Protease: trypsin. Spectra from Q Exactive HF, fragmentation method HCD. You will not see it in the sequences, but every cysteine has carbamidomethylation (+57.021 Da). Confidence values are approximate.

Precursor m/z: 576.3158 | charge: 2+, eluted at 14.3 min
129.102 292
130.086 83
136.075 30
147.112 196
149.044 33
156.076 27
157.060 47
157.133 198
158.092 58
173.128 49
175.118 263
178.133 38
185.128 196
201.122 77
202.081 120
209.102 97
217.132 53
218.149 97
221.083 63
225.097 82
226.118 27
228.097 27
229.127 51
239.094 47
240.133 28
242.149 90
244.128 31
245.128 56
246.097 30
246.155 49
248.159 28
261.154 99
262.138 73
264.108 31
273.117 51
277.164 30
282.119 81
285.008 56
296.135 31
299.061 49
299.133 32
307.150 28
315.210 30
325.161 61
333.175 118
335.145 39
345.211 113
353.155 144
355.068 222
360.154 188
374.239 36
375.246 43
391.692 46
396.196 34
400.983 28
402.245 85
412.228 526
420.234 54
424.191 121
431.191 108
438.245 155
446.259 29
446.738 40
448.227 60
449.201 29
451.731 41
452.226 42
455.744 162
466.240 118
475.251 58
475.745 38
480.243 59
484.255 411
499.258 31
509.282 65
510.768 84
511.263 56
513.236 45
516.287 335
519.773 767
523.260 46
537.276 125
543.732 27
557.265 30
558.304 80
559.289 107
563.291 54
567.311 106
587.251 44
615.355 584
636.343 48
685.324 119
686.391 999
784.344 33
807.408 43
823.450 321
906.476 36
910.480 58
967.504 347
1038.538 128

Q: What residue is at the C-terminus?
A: Arginine, R.

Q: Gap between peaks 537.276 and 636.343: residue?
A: They sit 99.067 apart, and that matches valine (V) (residue mass 99.068).

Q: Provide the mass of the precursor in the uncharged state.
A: Computed: 1150.617 Da. Method: (m/z − 1.00728) × 2.

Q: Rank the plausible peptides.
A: IAGSHAVNGVAR
Confidence: 0.99

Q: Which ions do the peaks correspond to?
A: 157.133 is a2, 158.092 is y1-NH3, 175.118 is y1, 185.128 is b2, 209.102 is int(HA), 225.097 is int(SH), 229.127 is y2-NH3, 242.149 is b3, 246.155 is y2, 264.108 is int(GSH-H2O), 282.119 is int(GSH), 296.135 is int(SHA), 353.155 is int(AGSH), 402.245 is y4, 412.228 is y8++, 438.245 is a5, 446.738 is y9-H2O++, 448.227 is b5-H2O, 455.744 is y9++, 466.240 is b5, 475.251 is y10-H2O++, 475.745 is y10-NH3++, 484.255 is y10++, 499.258 is y5-NH3, 509.282 is a6, 510.768 is y11-H2O++, 511.263 is y11-NH3++, 516.287 is y5, 519.773 is y11++, 537.276 is b6, 567.311 is prec-H2O++, 615.355 is y6, 636.343 is b7, 686.391 is y7, 807.408 is b9, 823.450 is y8, 906.476 is b10, 910.480 is y9, 967.504 is y10, 1038.538 is y11

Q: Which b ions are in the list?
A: b2, b3, b5, b6, b7, b9 and b10.

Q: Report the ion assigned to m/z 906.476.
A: m/z 906.476 is labelled b10, which refers to the first 10 residues (IAGSHAVNGV), charge 1+.